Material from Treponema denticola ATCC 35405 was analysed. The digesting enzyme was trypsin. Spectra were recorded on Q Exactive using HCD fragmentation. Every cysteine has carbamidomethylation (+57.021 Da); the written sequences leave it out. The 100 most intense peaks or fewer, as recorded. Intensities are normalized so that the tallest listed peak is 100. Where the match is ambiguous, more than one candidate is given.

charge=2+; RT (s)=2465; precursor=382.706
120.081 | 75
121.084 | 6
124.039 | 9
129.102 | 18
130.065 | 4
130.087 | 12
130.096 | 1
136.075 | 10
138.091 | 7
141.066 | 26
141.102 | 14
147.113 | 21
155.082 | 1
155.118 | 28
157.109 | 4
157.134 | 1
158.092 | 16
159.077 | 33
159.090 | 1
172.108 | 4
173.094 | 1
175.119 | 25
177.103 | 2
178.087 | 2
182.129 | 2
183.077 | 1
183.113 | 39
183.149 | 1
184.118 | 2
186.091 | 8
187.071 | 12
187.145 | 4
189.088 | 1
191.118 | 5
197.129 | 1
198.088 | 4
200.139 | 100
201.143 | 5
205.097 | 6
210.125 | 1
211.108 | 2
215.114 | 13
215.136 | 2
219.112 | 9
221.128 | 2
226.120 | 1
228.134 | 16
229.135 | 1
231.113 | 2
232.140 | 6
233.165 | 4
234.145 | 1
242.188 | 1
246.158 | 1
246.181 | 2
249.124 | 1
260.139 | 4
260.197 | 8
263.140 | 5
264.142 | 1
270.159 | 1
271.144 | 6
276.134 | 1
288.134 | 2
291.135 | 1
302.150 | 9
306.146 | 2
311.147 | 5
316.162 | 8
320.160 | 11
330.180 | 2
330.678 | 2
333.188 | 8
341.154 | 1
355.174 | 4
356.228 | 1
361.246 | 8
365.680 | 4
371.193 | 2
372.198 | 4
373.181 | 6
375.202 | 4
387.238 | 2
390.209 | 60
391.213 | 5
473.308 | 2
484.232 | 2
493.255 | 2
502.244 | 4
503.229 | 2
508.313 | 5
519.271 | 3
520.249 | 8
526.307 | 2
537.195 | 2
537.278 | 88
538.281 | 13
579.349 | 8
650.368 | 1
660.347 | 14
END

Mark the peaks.
120.081 = Imm-F; 121.084 = Imm-F 13C; 141.066 = internal GT-H2O; 157.109 = y1-H2O+; 158.092 = y1-NH3+; 159.077 = internal GT; 175.119 = y1+; 177.103 = internal FG-CO; 200.139 = a2+; 201.143 = a2+ 13C; 205.097 = internal FG; 210.125 = b2-H2O+; 211.108 = b2-NH3+; 215.114 = y2-NH3+; 228.134 = b2+; 229.135 = b2+ 13C; 232.140 = y2+; 260.139 = y5-H2O++; 288.134 = internal FGT-H2O; 306.146 = internal FGT; 316.162 = y3-NH3+; 333.188 = y3+; 372.198 = y4-H2O+; 373.181 = y4-NH3+; 375.202 = b3+; 390.209 = y4+; 391.213 = y4+ 13C; 519.271 = y5-H2O+; 520.249 = y5-NH3+; 537.278 = y5+; 538.281 = y5+ 13C; 650.368 = y6+

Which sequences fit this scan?
NLFGTGR, 99%

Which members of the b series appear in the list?
b2 and b3.

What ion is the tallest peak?
You are looking at a2+ at m/z 200.139, which corresponds to the first 2 residues (NL), charge 1+, minus CO.